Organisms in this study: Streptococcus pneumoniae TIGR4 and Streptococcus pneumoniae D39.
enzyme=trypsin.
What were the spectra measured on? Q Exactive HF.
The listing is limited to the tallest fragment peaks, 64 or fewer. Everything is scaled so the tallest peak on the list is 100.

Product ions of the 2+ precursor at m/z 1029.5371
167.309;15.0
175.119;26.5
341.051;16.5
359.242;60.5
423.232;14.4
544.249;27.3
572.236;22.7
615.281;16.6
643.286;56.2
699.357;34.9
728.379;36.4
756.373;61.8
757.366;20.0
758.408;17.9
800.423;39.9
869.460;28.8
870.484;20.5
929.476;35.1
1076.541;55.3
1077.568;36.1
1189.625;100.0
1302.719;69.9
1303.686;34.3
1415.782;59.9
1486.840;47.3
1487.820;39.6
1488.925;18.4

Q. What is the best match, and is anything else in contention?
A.
- FGETHALILFETPQDALR, probability 99%

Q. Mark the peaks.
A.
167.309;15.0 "?"
175.119;26.5 "y1+"
341.051;16.5 "?"
359.242;60.5 "y3+"
423.232;14.4 "?"
544.249;27.3 "?"
572.236;22.7 "b5+"
615.281;16.6 "?"
643.286;56.2 "b6+"
699.357;34.9 "?"
728.379;36.4 "a7+"
756.373;61.8 "b7+"
757.366;20.0 "?"
758.408;17.9 "?"
800.423;39.9 "y7+"
869.460;28.8 "b8+"
870.484;20.5 "?"
929.476;35.1 "y8+"
1076.541;55.3 "y9+"
1077.568;36.1 "?"
1189.625;100.0 "y10+"
1302.719;69.9 "y11+"
1303.686;34.3 "?"
1415.782;59.9 "y12+"
1486.840;47.3 "y13+"
1487.820;39.6 "?"
1488.925;18.4 "?"

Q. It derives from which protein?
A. PTS system mannose-specific EIIAB component (manL, A0A0H2ZLY8, Streptococcus pneumoniae), residues 240 to 257.

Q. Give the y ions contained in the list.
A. y1, y3, y7, y8, y9, y10, y11, y12 and y13.

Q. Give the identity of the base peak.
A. mz=1189.625; ion=y10+; description=the last 10 residues (LFETPQDALR), charge 1+